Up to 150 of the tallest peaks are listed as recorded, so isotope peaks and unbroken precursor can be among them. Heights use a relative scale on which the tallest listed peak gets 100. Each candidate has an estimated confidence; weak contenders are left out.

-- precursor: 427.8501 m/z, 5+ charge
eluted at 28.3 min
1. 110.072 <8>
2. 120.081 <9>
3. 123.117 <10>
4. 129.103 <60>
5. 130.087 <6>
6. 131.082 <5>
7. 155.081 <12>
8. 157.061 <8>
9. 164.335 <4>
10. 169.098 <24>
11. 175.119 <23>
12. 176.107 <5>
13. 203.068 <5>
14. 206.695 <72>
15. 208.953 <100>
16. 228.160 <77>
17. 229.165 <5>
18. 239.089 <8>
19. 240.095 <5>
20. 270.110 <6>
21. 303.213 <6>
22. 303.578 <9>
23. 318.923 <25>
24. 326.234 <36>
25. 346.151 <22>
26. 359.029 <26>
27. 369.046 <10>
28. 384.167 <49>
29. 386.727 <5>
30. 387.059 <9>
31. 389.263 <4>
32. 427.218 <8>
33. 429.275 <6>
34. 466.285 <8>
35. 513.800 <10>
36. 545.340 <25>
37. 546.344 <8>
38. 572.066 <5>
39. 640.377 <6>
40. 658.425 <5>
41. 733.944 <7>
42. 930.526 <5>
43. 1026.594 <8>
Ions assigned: 175.119: y1, 303.213: y2, 545.340: y4, 658.425: y5, 1026.594: y9, 513.800: y9^2+, 733.944: y14^2+, 131.082: a2, 546.344: y4 M+1
First choice: ASDPAVKALGAKPGDVIEIKR
Certainty: strong
Lower-ranked matches: none
PTMs: none
Formula: C94H163N27O29
Error: +1.5 ppm
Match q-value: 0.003
Protein's organism: Pyrococcus furiosus
Observed mass: 2134.214 Da

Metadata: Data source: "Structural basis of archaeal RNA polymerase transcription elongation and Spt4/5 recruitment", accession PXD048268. Material from Pyrococcus furiosus was analysed. Experimental condition: material: His-tag affinity eluate from cell lysate; genotype: His-tagged rpoD (RNA polymerase subunit D); treatment: pulldown bait: His-tagged RNA polymerase; time: 12 hours growth; medium: half-strength SME with yeast extract, peptone, pyruvate; setting: 95 °C, anaerobic. Proteolysis: trypsin. Run on Q Exactive HF.